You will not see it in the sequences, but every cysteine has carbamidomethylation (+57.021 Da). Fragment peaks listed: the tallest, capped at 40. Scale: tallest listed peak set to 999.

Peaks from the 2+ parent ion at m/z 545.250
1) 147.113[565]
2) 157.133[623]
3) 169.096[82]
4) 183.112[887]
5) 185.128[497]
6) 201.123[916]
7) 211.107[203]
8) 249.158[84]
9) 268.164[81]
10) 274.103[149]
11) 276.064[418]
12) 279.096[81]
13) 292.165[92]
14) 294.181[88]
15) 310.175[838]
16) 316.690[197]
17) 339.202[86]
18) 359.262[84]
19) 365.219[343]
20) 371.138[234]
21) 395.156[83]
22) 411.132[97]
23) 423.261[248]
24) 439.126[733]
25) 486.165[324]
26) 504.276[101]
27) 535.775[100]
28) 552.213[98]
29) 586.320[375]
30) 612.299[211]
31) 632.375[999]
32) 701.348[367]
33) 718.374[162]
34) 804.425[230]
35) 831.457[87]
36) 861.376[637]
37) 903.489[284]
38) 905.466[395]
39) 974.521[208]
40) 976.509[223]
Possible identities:
- EVCDYIYK: confident
Mods: only the fixed ones
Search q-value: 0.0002
Measured neutral mass: 1088.485 Da
Order not fixed by the main ion series: E1-V2
Peak identities:
1) 147.113[565] (y1)
2) 157.133[623] (unassigned)
3) 169.096[82] (unassigned)
4) 183.112[887] (unassigned)
5) 185.128[497] (unassigned)
6) 201.123[916] (a2)
7) 211.107[203] (b2-H2O)
8) 249.158[84] (unassigned)
9) 268.164[81] (unassigned)
10) 274.103[149] (unassigned)
11) 276.064[418] (unassigned)
12) 279.096[81] (unassigned)
13) 292.165[92] (y2-H2O)
14) 294.181[88] (unassigned)
15) 310.175[838] (y2)
16) 316.690[197] (unassigned)
17) 339.202[86] (unassigned)
18) 359.262[84] (unassigned)
19) 365.219[343] (unassigned)
20) 371.138[234] (b3-H2O)
21) 395.156[83] (unassigned)
22) 411.132[97] (unassigned)
23) 423.261[248] (y3)
24) 439.126[733] (CDY internal)
25) 486.165[324] (b4-H2O)
26) 504.276[101] (unassigned)
27) 535.775[100] (unassigned)
28) 552.213[98] (CDYI internal)
29) 586.320[375] (y4)
30) 612.299[211] (unassigned)
31) 632.375[999] (unassigned)
32) 701.348[367] (y5)
33) 718.374[162] (unassigned)
34) 804.425[230] (unassigned)
35) 831.457[87] (unassigned)
36) 861.376[637] (y6)
37) 903.489[284] (unassigned)
38) 905.466[395] (unassigned)
39) 974.521[208] (unassigned)
40) 976.509[223] (unassigned)

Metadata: Conditions of this sample: organism: Bdellovibrio bacteriovorus; material: cells; extract: whole cell extract; method: Q Exactive, HCD, 120 min gradient. The proteins underwent trypsin digestion. Dissociation method: HCD.